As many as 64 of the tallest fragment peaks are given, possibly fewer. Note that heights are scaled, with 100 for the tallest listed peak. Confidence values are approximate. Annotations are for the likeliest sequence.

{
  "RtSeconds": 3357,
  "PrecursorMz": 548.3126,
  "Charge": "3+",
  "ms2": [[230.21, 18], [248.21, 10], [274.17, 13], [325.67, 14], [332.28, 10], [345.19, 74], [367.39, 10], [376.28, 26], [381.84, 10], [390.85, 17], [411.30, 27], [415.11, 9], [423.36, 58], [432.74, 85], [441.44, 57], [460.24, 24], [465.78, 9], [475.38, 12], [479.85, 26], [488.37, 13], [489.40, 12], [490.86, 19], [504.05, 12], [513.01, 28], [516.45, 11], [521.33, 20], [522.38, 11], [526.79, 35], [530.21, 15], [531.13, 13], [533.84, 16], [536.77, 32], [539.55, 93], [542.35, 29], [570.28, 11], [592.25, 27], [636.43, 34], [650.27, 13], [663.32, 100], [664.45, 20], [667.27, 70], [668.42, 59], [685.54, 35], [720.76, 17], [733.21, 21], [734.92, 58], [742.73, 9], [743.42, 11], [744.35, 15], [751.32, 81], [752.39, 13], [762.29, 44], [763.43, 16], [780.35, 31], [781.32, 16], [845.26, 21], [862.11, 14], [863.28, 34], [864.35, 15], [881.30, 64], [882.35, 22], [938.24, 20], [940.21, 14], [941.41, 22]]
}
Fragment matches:
274.17	y2
390.85	y6^2
411.30	y3
423.36	b6-H2O^2 or y11^3
441.44	y7^2
460.24	b2-H2O
490.86	y8^2
526.79	y9^2
542.35	precursor-H2O^3
592.25	b3
650.27	y5-NH3
663.32	b4
664.45	b4 isotope
667.27	y5
685.54	b10^2
734.92	b11^2
744.35	b5-H2O
762.29	b5
763.43	b5 isotope
780.35	y6
781.32	y6 isotope
863.28	b6
864.35	b6 isotope
881.30	y7
882.35	y7 isotope
Peptide: (+229.16)-FTNAVTLQQHVR
Match confidence: high, 99%
Formula: C70[13C]4H120N21[15N]O20
Calculated mass: 1641.9154 Da
Intensity explained: 48%
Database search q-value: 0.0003
Protein: Sal-like protein 2 (SALL2, Q9Y467)
Observed mass: 1641.916 Da
Residues the ladder does not order: F1-N3

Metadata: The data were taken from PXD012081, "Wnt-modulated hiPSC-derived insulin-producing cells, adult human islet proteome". The biological source of the sample is Homo sapiens. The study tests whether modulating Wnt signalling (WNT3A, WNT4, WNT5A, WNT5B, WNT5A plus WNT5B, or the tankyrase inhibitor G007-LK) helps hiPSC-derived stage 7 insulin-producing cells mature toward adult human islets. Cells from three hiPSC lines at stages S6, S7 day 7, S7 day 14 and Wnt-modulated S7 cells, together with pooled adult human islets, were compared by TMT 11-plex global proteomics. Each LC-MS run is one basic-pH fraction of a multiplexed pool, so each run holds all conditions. Sample details: run type: fraction series; material: hiPSC-derived pancreatic endocrine cells and adult pancreatic islets (mixed in TMT pool); extract: basic pH reversed-phase peptide fraction. The peptides result from digestion with trypsin. Acquisition: CID on Orbitrap Fusion. Expect fragment mass errors of up to 0.5 m/z.